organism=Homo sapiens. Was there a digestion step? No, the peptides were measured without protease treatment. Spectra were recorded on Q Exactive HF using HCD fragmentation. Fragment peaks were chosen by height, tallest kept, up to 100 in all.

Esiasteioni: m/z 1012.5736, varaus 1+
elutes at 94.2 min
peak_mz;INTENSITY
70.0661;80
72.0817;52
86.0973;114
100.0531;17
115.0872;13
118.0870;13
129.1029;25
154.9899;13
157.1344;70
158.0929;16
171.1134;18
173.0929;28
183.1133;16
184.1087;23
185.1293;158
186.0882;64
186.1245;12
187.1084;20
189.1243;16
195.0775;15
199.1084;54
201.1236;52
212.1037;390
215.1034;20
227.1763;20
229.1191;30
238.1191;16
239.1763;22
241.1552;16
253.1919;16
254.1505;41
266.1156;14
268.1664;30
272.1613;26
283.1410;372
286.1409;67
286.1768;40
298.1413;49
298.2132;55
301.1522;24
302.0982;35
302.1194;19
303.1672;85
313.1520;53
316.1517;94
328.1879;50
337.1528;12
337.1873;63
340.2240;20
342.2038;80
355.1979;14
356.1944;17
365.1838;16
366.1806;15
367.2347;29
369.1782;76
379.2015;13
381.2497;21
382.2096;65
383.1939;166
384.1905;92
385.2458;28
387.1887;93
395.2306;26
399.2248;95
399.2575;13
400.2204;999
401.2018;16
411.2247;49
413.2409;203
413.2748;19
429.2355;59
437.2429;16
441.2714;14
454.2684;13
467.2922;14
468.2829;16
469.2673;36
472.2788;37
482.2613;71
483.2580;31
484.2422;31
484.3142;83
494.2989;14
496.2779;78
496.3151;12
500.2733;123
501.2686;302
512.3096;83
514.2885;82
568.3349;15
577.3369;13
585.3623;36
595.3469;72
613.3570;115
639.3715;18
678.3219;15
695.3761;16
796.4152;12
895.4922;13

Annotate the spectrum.
118.0870: y1, 189.1243: y2, 303.1672: y3, 400.2204: y4, 501.2686: y5, 185.1293: b2, 298.2132: b3, 413.2409: b4, 512.3096: b5, 613.3570: b6, 895.4922: b9, 171.1134: y2-H2O, 382.2096: y4-H2O, 483.2580: y5-H2O, 484.2422: y5-NH3, 494.2989: b5-H2O, 595.3469: b6-H2O, 157.1344: a2, 385.2458: a4, 484.3142: a5, 585.3623: a6, 158.0929: NA-CO internal, 183.1133: VT-H2O internal, 184.1087: PN-CO internal, 186.0882: NA internal, 187.1084: DV-CO internal, 199.1084: TP internal, 201.1236: VT internal, 212.1037: PN internal, 215.1034: DV internal, 227.1763: LL internal, 229.1191: LD internal, 283.1410: PNA internal, 298.1413: DVT-H2O internal, 313.1520: TPN internal, 316.1517: DVT internal, 328.1879: LDV internal, 342.2038: LLD internal, 384.1905: TPNA internal, 429.2355: LDVT internal, 441.2714: LLDV internal, 70.0661: immonium P, 72.0817: immonium V, 86.0973: immonium L/I

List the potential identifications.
{"ALLDVTPNAV": "confident, 99%"}

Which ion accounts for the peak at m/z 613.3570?
The peak at m/z 613.3570 is the ion b6, which here means the first 6 residues (ALLDVT), charge 1+.

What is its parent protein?
Tight junction protein 1 (TJP1, Q07157), residues 704 to 713.